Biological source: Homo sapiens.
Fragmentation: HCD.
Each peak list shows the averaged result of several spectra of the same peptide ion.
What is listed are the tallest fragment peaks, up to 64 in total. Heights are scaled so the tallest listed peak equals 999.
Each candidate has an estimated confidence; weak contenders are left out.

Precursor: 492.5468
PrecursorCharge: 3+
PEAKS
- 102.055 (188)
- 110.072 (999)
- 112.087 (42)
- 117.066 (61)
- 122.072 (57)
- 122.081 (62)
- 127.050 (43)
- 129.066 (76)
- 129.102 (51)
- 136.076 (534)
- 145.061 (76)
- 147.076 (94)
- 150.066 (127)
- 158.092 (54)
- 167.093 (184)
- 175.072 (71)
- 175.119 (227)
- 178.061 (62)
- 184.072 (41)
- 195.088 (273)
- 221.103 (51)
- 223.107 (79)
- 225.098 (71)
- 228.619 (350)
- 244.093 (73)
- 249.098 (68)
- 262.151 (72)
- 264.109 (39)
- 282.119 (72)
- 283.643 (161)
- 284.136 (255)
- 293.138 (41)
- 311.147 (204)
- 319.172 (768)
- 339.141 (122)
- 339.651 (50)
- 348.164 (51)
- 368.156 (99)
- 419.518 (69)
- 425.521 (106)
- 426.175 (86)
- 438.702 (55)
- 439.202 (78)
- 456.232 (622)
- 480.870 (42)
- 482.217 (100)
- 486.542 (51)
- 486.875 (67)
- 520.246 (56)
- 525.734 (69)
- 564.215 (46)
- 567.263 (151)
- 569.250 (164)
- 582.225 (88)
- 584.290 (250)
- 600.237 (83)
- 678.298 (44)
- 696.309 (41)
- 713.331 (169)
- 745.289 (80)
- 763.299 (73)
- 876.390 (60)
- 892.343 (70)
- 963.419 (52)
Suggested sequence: GSGHSSSYEQHGSR
Estimated confidence: 99%
Close rivals: -
PTMs: none
Elemental formula: C58H86N22O24
Calculated mass: 1474.6185 Da
Share of listed intensity explained: 87%
Bond coverage: 12 of 13
Protein match: Hornerin (HRNR, Q86YZ3)
Taxon: Homo sapiens
Peak assignments:
mz,ion
175.12,y_1+
262.15,y_2+
319.17,y_3+
456.23,y_4+
228.62,y_4++
584.29,y_5+
713.33,y_6+
876.39,y_7+
438.70,y_7++
963.42,y_8+
482.22,y_8++
525.73,y_9++
569.25,y_10++
425.52,y_11+++
145.06,b_2+
339.14,b_4+
426.18,b_5+
600.24,b_7+
763.30,b_8+
892.34,b_9+
158.09,y_1-NH3+
439.20,y_4-NH3+
567.26,y_5-NH3+
283.64,y_5-H2O++
284.14,y_5-NH3++
696.31,y_6-NH3+
348.16,y_6-H2O++
127.05,b_2-H2O+
184.07,b_3-H2O+
582.23,b_7-H2O+
745.29,b_8-H2O+
117.07,a_2+
311.15,a_4+
486.54,p-H2O+++
486.88,p-NH3+++
147.08,int(SS-CO)
167.09,int(GH-CO)
175.07,int(SS)
195.09,int(GH)
225.10,int(HS)
264.11,int(SGH-H2O)
282.12,int(SGH)
102.06,imm. E
110.07,imm. H
112.09,imm. R-NH3
136.08,imm. Y